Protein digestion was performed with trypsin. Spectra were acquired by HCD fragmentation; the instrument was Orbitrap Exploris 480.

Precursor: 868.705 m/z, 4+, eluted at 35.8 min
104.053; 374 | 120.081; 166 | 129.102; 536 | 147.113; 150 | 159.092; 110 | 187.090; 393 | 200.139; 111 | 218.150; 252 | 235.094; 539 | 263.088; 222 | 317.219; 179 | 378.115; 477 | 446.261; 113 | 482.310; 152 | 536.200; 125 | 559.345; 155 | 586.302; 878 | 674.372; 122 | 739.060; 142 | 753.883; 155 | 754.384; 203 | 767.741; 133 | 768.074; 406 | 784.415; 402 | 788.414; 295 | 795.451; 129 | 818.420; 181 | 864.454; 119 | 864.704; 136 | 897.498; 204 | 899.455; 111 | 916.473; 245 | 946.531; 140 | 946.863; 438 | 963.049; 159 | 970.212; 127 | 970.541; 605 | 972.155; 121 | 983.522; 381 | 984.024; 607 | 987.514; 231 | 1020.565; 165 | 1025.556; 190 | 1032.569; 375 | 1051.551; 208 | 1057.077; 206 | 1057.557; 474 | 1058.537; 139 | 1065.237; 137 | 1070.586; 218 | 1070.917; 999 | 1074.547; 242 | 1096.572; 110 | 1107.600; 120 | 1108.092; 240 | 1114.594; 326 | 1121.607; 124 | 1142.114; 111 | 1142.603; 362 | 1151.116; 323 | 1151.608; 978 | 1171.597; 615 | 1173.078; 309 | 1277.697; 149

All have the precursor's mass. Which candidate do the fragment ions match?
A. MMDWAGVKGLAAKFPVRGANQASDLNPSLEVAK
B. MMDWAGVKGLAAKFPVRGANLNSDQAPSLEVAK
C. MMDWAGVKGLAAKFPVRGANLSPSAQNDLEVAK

Answer: C

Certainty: 99%
What each peak is: 586.302 [y11^2] | 1171.597 [y11] | 984.024 [y19^2+i] | 235.094 [a2] | 129.102 [y1-18] | 378.115 [b3] | 946.863 [y28^3+i] | 983.522 [y19^2] | 104.053 [Imm-M] | 1151.116 [b22^2] | 788.414 [y7] | 218.150 [y2] | 916.473 [y8] | 1074.547 [y10] | 987.514 [y9] | 263.088 [b2] | 754.384 [b14^2+i] | 317.219 [y3] | 120.081 [Imm-F] | 753.883 [b14^2] | 559.345 [y5] | 147.113 [y1] | 946.531 [y28^3] | 864.704 [precursor-17^4+i] | 767.741 [b22^3] | 970.212 [y29^3] | 674.372 [y6] | 864.454 [precursor-17^4] | 446.261 [y4] | 200.139 [y2-18] | 899.455 [y8-17] | 159.092 [Imm-W]